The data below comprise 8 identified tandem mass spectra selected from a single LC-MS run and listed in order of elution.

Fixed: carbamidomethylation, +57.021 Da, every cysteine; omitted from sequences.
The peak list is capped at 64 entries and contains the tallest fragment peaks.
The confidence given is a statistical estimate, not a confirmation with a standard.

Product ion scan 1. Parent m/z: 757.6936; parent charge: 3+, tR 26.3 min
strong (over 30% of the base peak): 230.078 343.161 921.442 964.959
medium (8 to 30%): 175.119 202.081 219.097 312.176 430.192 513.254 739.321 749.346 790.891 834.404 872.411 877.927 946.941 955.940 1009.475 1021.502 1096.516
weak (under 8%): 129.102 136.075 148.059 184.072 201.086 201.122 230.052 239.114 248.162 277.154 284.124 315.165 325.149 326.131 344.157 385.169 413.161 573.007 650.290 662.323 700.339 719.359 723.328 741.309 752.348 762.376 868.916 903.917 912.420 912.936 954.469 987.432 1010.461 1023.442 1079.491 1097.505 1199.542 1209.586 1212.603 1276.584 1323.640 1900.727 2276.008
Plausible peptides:
* NDLSSSSGSLNLSHGSSSLEHR [firm]
Calculated monoisotopic mass: 2270.0523 Da
Matched intensity: 73%
Source protein: Rho guanine nucleotide exchange factor 10 (Arhgef10, Q8C033)
Order not shown by the fragments: N1-D2, S9-L10, G15-E20
Peaks accounted for: 175.119: y1; 201.122: internal-LS; 202.081: a2; 230.078: b2; 312.176: y2; 315.165: a3; 325.149: b3-H2O; 326.131: b3-NH3; 343.161: b3; 413.161: b4-NH3; 430.192: b4; 662.323: y12 2+; 700.339: b14 2+; 762.376: y14 2+; 790.891: y15 2+; 834.404: y16 2+; 868.916: y17-H2O 2+; 872.411: y8; 877.927: y17 2+; 912.420: y18-H2O 2+; 912.936: y18-NH3 2+; 921.442: y18 2+; 955.940: y19-H2O 2+; 964.959: y19 2+; 1009.475: y9; 1021.502: y20 2+; 1079.491: y10-NH3; 1096.516: y10; 1209.586: y11; 1323.640: y12

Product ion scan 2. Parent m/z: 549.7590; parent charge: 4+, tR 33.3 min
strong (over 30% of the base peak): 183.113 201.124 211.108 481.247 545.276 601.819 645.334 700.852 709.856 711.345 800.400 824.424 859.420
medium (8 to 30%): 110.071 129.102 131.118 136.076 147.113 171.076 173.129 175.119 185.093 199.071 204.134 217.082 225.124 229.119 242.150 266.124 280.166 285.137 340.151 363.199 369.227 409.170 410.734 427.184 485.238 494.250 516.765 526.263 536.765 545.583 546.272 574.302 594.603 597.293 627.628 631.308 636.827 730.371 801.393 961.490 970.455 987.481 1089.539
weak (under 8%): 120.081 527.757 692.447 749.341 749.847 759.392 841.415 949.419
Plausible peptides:
* ESVVFHAYGGSLEDEKEDGK [good]
Calculated monoisotopic mass: 2195.0019 Da
Matched intensity: 13%
Source protein: Serine/threonine-protein kinase RIO3 (Riok3, Q9DBU3)
Order not shown by the fragments: E1-S2, A7-L12, E13-D18
Peaks accounted for: 110.071: H immonium; 120.081: F immonium; 129.102: y1-H2O; 136.076: Y immonium; 147.113: y1; 199.071: b2-H2O; 204.134: y2; 217.082: b2; 545.583: y15 3+; 594.603: y16 3+; 627.628: y17 3+; 749.341: y14 2+; 749.847: y14 2+ M+1; 949.419: y8
Likely interfering peptide: EVESIGAHLNAYSTR/3 at m/z 549.61, with 175.119: y1; 229.119: b2; 363.199: y3; 526.263: y4; 711.345: y6; 824.424: y7; 961.490: y8; 1089.539: y10

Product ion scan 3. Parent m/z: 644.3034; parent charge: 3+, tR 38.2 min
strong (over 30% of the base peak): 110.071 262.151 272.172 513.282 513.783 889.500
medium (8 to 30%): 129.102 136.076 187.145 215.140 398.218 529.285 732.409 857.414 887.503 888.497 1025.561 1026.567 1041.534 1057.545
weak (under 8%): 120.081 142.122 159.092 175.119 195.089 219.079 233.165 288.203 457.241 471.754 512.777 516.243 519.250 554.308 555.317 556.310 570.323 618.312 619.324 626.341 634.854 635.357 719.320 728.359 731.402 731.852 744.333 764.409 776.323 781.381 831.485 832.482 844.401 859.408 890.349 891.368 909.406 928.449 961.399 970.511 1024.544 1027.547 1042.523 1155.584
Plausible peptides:
* ITYVHNELANMEEDPR [firm]
Calculated monoisotopic mass: 1929.8891 Da
Matched intensity: 33%
Source protein: Dipeptidyl peptidase 8 (Dpp8, Q80YA7)
Order not shown by the fragments: Y3-N6, M11-E12, E13-D14
Peaks accounted for: 110.071: H immonium; 136.076: Y immonium; 175.119: y1; 187.145: a2; 215.140: b2; 272.172: y2; 516.243: y4; 719.320: y12-NH3 2+; 728.359: b6; 776.323: y6; 857.414: b7; 909.406: y15 2+; 961.399: y8; 970.511: b8; 1041.534: b9; 1155.584: b10

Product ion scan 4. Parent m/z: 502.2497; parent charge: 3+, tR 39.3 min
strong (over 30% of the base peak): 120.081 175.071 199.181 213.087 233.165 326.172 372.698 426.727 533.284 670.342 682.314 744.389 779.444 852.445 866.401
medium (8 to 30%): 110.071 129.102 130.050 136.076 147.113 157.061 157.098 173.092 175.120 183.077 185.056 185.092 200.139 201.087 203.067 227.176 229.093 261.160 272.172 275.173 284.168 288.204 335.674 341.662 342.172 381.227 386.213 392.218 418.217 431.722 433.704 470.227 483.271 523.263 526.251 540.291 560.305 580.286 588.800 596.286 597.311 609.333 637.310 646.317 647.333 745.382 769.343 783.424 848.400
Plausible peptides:
* EALPDLPSPDADHK [firm]
Calculated monoisotopic mass: 1503.7205 Da
Matched intensity: 19%
Source protein: Centromere/kinetochore protein zw10 homolog (Zw10, O54692)
Order not shown by the fragments: E1-A2, P4-D5, P9-D12
Peaks accounted for: 110.071: H immonium; 129.102: y1-H2O; 147.113: y1; 173.092: a2; 183.077: b2-H2O; 201.087: b2; 284.168: y2; 341.662: y6 2+; 433.704: y8 2+; 526.251: b5; 596.286: y11 2+; 682.314: y6; 769.343: y7; 848.400: y8-H2O; 866.401: y8

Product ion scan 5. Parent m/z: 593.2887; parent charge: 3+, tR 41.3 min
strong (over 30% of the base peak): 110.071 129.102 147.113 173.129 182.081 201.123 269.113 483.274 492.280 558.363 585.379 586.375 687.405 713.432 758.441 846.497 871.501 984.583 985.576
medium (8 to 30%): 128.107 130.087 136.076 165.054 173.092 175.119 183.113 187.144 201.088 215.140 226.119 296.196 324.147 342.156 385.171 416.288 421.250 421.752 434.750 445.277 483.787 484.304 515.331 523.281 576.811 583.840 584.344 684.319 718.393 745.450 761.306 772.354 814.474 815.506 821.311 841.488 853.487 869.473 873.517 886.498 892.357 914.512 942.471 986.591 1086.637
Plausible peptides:
* MKEEMDGAQAELNALK [good]
Calculated monoisotopic mass: 1776.8386 Da
Matched intensity: 22%
Source protein: Tumor susceptibility gene 101 protein (Tsg101, Q61187)
Order not shown by the fragments: M1-G7, N13-L15
Peaks accounted for: 129.102: y1-H2O; 130.087: y1-NH3; 147.113: y1; 434.750: y8-H2O 2+; 445.277: y4; 558.363: y5; 687.405: y6; 758.441: y7; 821.311: b7; 869.473: y8-NH3; 886.498: y8; 892.357: b8
Likely interfering peptide: VTLGTQPTVLR/2 at m/z 592.86, with 175.119: y1; 201.123: b2; 713.432: y6; 814.474: y7; 871.501: y8; 984.583: y9

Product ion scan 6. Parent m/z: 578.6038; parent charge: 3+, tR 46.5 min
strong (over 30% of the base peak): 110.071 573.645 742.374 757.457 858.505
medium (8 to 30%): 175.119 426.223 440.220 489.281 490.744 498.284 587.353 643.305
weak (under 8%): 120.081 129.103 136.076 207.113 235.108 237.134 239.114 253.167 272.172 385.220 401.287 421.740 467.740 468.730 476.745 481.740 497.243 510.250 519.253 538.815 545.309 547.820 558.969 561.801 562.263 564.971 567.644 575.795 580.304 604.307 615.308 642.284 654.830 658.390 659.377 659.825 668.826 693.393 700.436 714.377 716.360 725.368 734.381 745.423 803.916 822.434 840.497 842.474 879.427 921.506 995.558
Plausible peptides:
* NCGCLEASPSLEQLR [good]
Calculated monoisotopic mass: 1732.7873 Da
Matched intensity: 6%
Source protein: Arginine--tRNA ligase, cytoplasmic (Rars1, Q9D0I9)
Order not shown by the fragments: N1-S8, E12-L14
Peaks accounted for: 175.119: y1; 421.740: y7 2+; 545.309: y4; 658.390: y5; 745.423: y6; 842.474: y7

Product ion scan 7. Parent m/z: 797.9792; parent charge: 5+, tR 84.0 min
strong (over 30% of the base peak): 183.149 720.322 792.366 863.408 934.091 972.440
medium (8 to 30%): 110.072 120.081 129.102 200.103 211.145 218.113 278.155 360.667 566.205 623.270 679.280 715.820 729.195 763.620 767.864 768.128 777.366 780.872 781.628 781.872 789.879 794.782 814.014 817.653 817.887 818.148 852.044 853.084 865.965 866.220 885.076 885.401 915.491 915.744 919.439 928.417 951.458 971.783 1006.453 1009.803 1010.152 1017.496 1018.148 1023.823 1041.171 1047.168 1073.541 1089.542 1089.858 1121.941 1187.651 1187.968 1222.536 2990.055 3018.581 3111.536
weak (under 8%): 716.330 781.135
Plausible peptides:
* [Gln->pyro-Glu]-QGMHELLAPIIFTLHCDHQAFLHASESAQPSEEMK [good]
Calculated monoisotopic mass: 3984.8597 Da
Matched intensity: 52%
Order not shown by the fragments: Q1-E5, P9-I10, T13-L22, H23-A24, S25-E26, S27-Q29, S31-E33, M34-K35
Peaks accounted for: 110.072: H immonium; 120.081: F immonium; 129.102: y1-H2O; 183.149: internal-PI-CO; 200.103: internal-QA; 211.145: internal-PI; 278.155: y2; 360.667: y6 2+; 566.205: b5; 623.270: y5; 679.280: b6; 715.820: y13 2+; 720.322: y6; 792.366: b7; 863.408: b8; 885.076: y23 3+; 934.091: y24 3+; 971.783: y25 3+; 1006.453: y9; 1073.541: b10; 1089.542: b29 3+; 1222.536: y11

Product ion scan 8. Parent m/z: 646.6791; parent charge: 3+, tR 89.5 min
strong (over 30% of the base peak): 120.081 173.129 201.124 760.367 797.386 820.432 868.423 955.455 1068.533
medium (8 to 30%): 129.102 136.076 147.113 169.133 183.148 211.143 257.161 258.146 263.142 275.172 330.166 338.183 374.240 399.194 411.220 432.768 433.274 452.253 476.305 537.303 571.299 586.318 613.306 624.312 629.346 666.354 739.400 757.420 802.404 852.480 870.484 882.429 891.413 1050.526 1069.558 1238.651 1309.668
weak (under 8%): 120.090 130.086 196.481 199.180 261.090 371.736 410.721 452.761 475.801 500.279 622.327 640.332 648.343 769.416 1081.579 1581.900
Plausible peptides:
* SIVSELAGLLSAMEYVQK [firm]
Calculated monoisotopic mass: 1937.0180 Da
Matched intensity: 60%
Source protein: Signal transducer and activator of transcription 3 (Stat3, P42227)
Order not shown by the fragments: S1-I2, V3-L6
Peaks accounted for: 129.102: y1-H2O; 130.086: y1-NH3; 136.076: Y immonium; 147.113: y1; 173.129: a2; 201.124: b2; 257.161: y2-H2O; 258.146: y2-NH3; 261.090: internal-ME; 275.172: y2; 330.166: internal-SEL; 374.240: y3; 399.194: y6 2+; 537.303: y4; 629.346: b6; 648.343: y5-H2O; 666.354: y5; 739.400: b8-H2O; 757.420: b8; 797.386: y6; 852.480: b9-H2O; 868.423: y7; 870.484: b9; 955.455: y8; 1050.526: y9-H2O; 1068.533: y9; 1238.651: y11; 1309.668: y12

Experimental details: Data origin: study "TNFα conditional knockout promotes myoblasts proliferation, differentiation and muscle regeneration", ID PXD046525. The sample was sourced from Mus musculus. The digest was prepared with trypsin. Instrument: Orbitrap Exploris 480 (fragmentation by HCD).